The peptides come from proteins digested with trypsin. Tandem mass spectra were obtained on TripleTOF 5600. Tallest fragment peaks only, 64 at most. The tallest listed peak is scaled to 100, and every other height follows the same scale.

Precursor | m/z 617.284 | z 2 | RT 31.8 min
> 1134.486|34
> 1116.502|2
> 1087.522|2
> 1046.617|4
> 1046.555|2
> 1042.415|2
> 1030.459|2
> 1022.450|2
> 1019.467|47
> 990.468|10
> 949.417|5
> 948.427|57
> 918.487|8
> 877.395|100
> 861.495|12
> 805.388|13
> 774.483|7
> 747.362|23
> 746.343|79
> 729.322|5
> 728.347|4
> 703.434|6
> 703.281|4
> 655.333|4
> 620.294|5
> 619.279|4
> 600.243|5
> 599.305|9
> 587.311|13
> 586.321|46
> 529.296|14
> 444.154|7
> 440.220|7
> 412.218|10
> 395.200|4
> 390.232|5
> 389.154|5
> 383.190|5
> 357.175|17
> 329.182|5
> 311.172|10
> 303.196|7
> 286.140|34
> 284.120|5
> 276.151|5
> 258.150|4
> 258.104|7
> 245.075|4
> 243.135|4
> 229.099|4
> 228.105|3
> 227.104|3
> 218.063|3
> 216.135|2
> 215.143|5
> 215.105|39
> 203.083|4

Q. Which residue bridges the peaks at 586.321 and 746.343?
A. Spacing 160.022 -> cysteine (C) with carbamidomethylation, residue mass 160.031.

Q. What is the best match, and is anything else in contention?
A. VDAAMC[+57.0215]GPEGVK (firm)

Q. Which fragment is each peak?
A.
203.08	internal AM
215.11	b2
227.10	internal PE
258.15	a3
286.14	b3
329.18	a4
357.18	b4
383.19	internal PEGV
444.15	internal C[+57.0215]GPE
529.30	y5
586.32	y6
728.35	y7-H2O
729.32	y7-NH3
746.34	y7
877.40	y8
948.43	y9
1019.47	y10
1116.50	y11-H2O
1134.49	y11

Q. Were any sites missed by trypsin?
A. None were missed.